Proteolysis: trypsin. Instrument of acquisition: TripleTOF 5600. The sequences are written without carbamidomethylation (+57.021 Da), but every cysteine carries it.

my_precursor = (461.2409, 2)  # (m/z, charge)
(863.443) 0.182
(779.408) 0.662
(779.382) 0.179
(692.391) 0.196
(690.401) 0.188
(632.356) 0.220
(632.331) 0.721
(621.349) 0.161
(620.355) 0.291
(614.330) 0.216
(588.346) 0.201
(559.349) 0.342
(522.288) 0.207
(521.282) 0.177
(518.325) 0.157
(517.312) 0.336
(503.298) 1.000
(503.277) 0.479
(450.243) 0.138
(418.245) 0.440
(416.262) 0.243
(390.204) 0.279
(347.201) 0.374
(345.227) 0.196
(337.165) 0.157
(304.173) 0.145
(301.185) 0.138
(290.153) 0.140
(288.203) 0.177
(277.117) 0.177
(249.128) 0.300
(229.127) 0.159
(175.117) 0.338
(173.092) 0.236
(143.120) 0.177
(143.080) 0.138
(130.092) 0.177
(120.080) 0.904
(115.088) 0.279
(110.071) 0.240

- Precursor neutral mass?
  The value is 920.467 Da, the product of (m/z − 1.00728) and 2.

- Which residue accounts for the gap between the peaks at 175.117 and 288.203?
  A difference of 113.086 is observed; it matches leucine or isoleucine (L/I), residue mass 113.084.

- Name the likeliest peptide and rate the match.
  AAFESAGIR
Confidence in the match: 99%

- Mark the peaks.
  115.088  a_2
120.080  imm F
143.080  b_2
175.117  y_1
277.117  internal-FE
288.203  y_2
290.153  b_3
345.227  y_3
390.204  y_7(2+)
416.262  y_4
503.298  y_5
614.330  y_6-H2O
632.331  y_6
779.408  y_7

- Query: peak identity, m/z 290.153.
  The ion at m/z 290.153 is b_3, corresponding to the first 3 residues (AAF), charge 1+.

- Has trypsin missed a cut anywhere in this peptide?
  None were missed.

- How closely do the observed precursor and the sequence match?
  From the calculated m/z, 461.2431, an error of -4.7 ppm follows.

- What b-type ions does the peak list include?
  b2 and b3.